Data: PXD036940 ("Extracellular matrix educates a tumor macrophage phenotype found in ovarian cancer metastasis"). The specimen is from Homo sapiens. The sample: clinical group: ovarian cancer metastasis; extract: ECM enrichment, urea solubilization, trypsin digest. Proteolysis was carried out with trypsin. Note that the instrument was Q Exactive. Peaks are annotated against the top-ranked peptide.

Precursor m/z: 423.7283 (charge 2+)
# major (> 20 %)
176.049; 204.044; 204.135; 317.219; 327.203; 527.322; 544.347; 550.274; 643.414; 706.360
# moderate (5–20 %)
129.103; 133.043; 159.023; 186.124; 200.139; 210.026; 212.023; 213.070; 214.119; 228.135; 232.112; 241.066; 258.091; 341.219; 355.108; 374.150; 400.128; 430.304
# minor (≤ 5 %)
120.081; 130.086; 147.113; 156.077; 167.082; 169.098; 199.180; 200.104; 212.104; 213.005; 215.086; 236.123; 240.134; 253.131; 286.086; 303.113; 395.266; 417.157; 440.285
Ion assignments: 147.113: y1, 204.135: y2, 317.219: y3, 430.304: y4, 544.347: y5, 643.414: y6, 204.044: b1, 303.113: b2, 417.157: b3, 129.103: y1-H2O, 130.086: y1-NH3, 186.124: y2-H2O, 527.322: y5-NH3, 400.128: b3-NH3, 176.049: a1, 200.139: internal NL-CO, 214.119: internal VN, 228.135: internal NL, 327.203: internal VNL, 341.219: internal NLI, 440.285: internal VNLI, 133.043: C(cam) immonium
Proposed sequence: (carb)-C(cam)VNLIGK, probability 0.90
Mods: carbamylation on the N-terminus and carbamidomethylation on C1 | Formula: C35H63N11O11S | Precursor error: -1.0 ppm | Bonds covered: 6 of 6 | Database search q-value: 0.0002 | Protein match: Fibrillin-1 (FBN1, P35555) | Protein positions: 1171-1177 | Protein's organism: Homo sapiens